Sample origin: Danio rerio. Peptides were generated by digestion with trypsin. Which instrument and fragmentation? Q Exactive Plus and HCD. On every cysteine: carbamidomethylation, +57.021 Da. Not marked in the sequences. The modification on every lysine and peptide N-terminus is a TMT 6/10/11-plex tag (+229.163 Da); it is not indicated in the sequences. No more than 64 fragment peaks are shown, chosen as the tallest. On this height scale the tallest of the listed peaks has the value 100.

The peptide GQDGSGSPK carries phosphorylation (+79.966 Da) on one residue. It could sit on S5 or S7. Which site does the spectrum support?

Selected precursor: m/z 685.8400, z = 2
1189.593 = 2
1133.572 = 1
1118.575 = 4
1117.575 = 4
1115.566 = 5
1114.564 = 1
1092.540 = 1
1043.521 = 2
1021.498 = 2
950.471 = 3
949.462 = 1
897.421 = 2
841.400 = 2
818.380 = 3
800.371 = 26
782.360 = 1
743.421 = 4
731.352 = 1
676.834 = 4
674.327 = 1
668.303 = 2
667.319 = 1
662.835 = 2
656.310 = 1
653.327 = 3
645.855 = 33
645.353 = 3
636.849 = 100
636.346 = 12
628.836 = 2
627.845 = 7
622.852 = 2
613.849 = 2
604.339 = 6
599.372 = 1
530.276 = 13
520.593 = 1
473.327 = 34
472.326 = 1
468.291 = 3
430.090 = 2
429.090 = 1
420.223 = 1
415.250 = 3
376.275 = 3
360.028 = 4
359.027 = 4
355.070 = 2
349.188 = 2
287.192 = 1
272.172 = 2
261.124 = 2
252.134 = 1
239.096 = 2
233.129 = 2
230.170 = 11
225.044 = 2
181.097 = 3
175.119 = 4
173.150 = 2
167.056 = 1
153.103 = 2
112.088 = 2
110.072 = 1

The modified residue is S7: GQDGSGS[Phospho]PK. Putting the modification on S7 matches b5 at 674.327 and b6 at 731.352; putting it on S5 does not.

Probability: 99%
Assigned peaks:
y1: 376.275
y2: 473.327
y6: 841.400
b1: 287.192
b2: 415.250
b3: 530.276
b5: 674.327
b6: 731.352
y4-H3PO4: 599.372
y6-H3PO4: 743.421
b7-H3PO4: 800.371
b8-H3PO4: 897.421
precursor-H3PO4++: 636.849
precursor-H2O++: 676.834
whole tag: 230.170